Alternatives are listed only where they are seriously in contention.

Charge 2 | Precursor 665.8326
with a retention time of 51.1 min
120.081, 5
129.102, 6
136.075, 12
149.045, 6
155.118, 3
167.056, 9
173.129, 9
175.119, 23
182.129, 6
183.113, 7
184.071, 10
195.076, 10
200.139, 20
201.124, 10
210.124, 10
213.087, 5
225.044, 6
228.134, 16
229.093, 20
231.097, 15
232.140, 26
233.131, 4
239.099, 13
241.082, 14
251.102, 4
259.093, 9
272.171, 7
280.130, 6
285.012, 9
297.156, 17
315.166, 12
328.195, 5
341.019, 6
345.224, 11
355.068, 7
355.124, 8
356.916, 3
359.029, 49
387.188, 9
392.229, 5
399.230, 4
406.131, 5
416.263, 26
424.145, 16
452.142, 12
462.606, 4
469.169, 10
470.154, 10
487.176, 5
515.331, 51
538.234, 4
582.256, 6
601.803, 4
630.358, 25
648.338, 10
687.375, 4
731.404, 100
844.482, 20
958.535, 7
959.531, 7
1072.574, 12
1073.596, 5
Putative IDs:
1. EENNITDVAIGR (99%)
PTMs: none | Chemical formula: C54H91N17O22 | Intensity explained: 59% | Bonds covered: 10 of 11 | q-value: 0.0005 | Protein: 2-oxoglutarate dehydrogenase, mitochondrial (PTSG_08893, F2UL04) | Position in protein: 917-928 | Species: Salpingoeca rosetta
Marked peaks: 175.119 (y1), 200.139 (int(NI-CO)), 228.134 (int(NI)), 229.093 (int(NN)), 231.097 (a2), 232.140 (y2), 241.082 (b2-H2O), 259.093 (b2), 328.195 (y3-NH3), 345.224 (y3), 355.124 (b3-H2O), 387.188 (int(TDVA)), 399.230 (y4-NH3), 416.263 (y4), 469.169 (b4-H2O), 470.154 (b4-NH3), 487.176 (b4), 515.331 (y5), 582.256 (b5-H2O), 630.358 (y6), 731.404 (y7), 844.482 (y8), 958.535 (y9), 959.531 (y9 M+1), 1072.574 (y10)

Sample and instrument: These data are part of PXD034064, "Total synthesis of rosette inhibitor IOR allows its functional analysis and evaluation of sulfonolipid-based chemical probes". Digested with trypsin.